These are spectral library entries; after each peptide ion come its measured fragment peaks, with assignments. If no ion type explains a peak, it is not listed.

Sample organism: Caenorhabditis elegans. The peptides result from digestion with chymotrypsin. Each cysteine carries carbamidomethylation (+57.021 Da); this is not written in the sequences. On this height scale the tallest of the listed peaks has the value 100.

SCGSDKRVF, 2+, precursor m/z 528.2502
120.081 5 imm. F
166.087 6 y_1
220.075 11 a_2
248.070 19 b_2
305.092 3 b_3
395.715 3 y_7-18(2+)
404.229 2 y_3-17
421.257 9 y_3
532.327 2 y_4-17
549.352 71 y_4
664.379 8 y_5
751.411 25 y_6
790.423 5 y_7-18
791.347 9 b_7
808.433 100 y_7
950.453 6 y_8-18
968.464 35 y_8
Reliability: high

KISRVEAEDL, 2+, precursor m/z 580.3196
132.102 32 y_1
173.092 5 int EA-28
183.077 2 int EA-18
183.113 4 int IS-18
201.087 8 int EA
201.124 24 int IS
214.192 5 a_2
217.082 2 int ED-28
224.176 5 b_2-18
227.067 5 int ED-18
229.119 14 y_2-18
242.187 5 b_2
244.141 2 int SR
245.077 8 int ED
247.129 48 y_2
300.156 1 int VEA
316.115 8 int AED
358.162 2 y_3-18
429.200 2 y_4-18
448.255 2 b_8-18(2+)
468.294 4 b_4-17
472.253 7 int SRVE
485.321 11 b_4
505.768 5 b_9-18(2+)
556.395 6 a_5
567.363 3 b_5-17
584.389 4 b_5
685.437 12 a_6
695.421 1 b_6-18
696.406 19 b_6-17
713.432 41 b_6
756.475 26 a_7
767.443 15 b_7-17
784.470 34 b_7
831.424 3 y_7
885.517 41 a_8
896.486 20 b_8-17
900.444 59 y_8-18
913.511 72 b_8
918.454 92 y_8
1000.544 3 a_9
1010.527 4 b_9-18
1011.514 33 b_9-17
1028.540 100 b_9
1031.539 52 y_9
Reliability: high